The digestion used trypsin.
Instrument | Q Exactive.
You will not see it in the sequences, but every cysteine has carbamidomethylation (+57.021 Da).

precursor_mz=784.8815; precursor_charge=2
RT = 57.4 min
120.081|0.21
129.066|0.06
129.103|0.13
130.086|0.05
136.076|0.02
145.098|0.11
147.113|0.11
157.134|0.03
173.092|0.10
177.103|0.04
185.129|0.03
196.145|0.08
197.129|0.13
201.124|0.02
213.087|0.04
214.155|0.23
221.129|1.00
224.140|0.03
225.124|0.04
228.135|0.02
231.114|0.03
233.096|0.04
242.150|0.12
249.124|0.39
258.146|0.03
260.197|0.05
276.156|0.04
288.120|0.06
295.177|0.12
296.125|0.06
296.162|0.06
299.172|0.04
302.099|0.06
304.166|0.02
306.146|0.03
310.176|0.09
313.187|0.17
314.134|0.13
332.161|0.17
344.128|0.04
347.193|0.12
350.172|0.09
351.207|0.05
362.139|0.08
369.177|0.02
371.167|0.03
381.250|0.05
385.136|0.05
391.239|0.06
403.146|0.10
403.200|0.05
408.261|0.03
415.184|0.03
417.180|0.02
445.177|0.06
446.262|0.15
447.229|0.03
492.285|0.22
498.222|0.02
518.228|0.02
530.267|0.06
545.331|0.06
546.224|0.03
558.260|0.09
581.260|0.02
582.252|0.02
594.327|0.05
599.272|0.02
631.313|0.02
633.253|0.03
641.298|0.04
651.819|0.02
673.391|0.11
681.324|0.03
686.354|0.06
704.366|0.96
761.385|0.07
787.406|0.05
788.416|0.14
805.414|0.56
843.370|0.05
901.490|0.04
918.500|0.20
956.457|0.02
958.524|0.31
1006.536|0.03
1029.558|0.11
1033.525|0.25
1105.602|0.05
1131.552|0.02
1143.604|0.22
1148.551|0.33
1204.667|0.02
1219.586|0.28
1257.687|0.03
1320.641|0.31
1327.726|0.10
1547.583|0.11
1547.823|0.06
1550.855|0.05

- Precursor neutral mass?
  1567.748 Da, obtained as 2 × (m/z − 1.00728).

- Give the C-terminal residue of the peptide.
  Lysine, K.

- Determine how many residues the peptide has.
  It has 14 residues.

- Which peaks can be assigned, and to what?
  y(1) = 147.113, y(2) = 260.197, y(3) = 391.239, y(4) = 492.285, y(6) = 704.366, y(7) = 805.414, y(8) = 918.500, y(9) = 1033.525, y(10) = 1148.551, y(11) = 1219.586, y(12) = 1320.641, b(2) = 249.124, b(3) = 350.172, y(1)-H2O = 129.103, y(1)-NH3 = 130.086, y(6)-H2O = 686.354, y(7)-H2O = 787.406, y(12)-H2O 2+ = 651.819, b(2)-H2O = 231.114, b(3)-H2O = 332.161, b(4)-H2O = 403.200, b(5)-H2O = 518.228, b(6)-H2O = 633.253, a(2) = 221.129, int(TA-CO) = 145.098, int(TA) = 173.092, int(PD) = 213.087, int(TM) = 233.096, int(TAD) = 288.120, int(TPD-H2O) = 296.125, int(ADD) = 302.099, int(TPD) = 314.134, int(TADD) = 403.146, int(ADDI) = 415.184, int(PDTM) = 445.177, int(PDTML) = 558.260, immonium F = 120.081

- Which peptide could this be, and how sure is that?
  1. TFTADDITPDTMLK, 99%
Probably co-isolated: QIAINAGLDGAVVAEK [z=2] - b(2) = 242.150, y(2) = 276.156, b(3) = 313.187, y(3) = 347.193, y(4) = 446.262, y(5) = 545.331, y(7) = 673.391, y(8) = 788.416, y(10) = 958.524, y(11) = 1029.558, y(12) = 1143.604, y(14) = 1327.726